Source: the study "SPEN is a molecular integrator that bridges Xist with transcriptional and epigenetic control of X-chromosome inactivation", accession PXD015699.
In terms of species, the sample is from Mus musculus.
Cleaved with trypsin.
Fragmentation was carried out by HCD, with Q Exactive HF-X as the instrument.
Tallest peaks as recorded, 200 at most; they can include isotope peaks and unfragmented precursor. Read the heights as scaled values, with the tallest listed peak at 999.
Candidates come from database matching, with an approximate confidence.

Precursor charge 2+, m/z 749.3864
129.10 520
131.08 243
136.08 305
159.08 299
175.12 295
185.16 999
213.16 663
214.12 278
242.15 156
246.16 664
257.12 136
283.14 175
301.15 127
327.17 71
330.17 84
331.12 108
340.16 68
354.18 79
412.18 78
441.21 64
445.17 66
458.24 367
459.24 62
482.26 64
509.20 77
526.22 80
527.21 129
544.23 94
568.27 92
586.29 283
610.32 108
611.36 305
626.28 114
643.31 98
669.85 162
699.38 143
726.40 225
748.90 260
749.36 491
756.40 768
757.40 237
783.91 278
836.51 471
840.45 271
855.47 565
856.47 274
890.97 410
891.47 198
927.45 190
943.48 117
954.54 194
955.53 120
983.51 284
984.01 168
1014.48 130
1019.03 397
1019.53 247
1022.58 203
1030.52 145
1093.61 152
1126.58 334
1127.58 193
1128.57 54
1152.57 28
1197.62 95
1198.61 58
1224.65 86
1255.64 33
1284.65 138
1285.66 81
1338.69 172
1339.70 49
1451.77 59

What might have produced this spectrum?
VNSAGDVVGLQPDAR
Confidence in the match: almost certain

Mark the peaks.
y1 (175.12), b2 (214.12), y2 (246.16), b3-H2O (283.14), b3 (301.15), internal-SAGD (331.12), b4-H2O (354.18), b5-NH3 (412.18), y4-NH3 (441.21), y4 (458.24), y4 iso1 (459.24), b6-H2O (526.22), b6-NH3 (527.21), b6 (544.23), y5 (586.29), b7-NH3 (626.28), b7 (643.31), y6 (699.38), y7 (756.40), y7 iso1 (757.40), y8 (855.47), y8 iso1 (856.47), y9 (954.54), y11 (1126.58), y11 iso1 (1127.58), y12 (1197.62), y13 (1284.65), y13 iso1 (1285.66)

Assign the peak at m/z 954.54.
That's y9 at m/z 954.54, in other words the last 9 residues (VVGLQPDAR), charge 1+.

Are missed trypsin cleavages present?
No missed cleavages.